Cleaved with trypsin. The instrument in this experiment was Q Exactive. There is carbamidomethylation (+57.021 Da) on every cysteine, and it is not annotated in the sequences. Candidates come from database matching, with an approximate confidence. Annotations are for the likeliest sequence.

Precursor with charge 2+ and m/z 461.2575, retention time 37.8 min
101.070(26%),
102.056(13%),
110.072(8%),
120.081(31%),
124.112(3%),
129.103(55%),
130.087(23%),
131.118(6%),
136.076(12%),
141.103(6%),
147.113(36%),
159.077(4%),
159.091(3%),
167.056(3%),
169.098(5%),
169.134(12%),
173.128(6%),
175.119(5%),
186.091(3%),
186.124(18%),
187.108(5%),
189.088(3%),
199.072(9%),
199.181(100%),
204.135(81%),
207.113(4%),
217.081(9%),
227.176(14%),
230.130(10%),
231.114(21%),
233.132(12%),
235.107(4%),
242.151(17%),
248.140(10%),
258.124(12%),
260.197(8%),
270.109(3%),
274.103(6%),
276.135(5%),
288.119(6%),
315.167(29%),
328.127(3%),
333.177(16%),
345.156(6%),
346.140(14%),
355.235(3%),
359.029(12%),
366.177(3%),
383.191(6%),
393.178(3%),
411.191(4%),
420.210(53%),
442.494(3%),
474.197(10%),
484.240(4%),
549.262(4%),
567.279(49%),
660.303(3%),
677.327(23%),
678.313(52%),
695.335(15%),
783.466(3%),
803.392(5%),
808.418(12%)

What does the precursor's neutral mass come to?
Applying (m/z − 1.00728) × 2 yields 920.500 Da.

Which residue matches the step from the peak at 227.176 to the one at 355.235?
Observed difference: 128.059. Matching residue: glutamine (Q). Residue mass: 128.059.

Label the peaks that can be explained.
  199.181 a2
  204.135 y2
  129.103 y1-H2O
  420.210 y4
  678.313 y6-NH3
  567.279 y5
  147.113 y1
  120.081 immonium F
  315.167 y3-H2O
  101.070 immonium Q
  677.327 y6-H2O
  130.087 y1-NH3
  186.124 y2-H2O
  242.151 LQ internal
  333.177 y3
  695.335 y6
  227.176 b2
  102.056 immonium E
  808.418 y7
  248.140 QF-CO internal
  199.072 SE-H2O internal
  217.081 SE internal
  274.103 SEG internal
  187.108 y2-NH3
  276.135 QF internal
  207.113 FS-CO internal
  235.107 FS internal
  549.262 y5-H2O
  189.088 SE-CO internal
  355.235 b3

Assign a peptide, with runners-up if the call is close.
LLQFSEGK, 99%

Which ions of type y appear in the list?
y1, y2, y3, y4, y5, y6 and y7.

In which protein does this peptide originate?
Lipoprotein (FUT82_07175, A0A0B7GTN9, Treponema phagedenis), residues 246 to 253.

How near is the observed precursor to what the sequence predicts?
Error +4.0 ppm vs. calculated m/z 461.2556.

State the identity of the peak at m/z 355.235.
The m/z 355.235 peak is b3, meaning the first 3 residues (LLQ), charge 1+.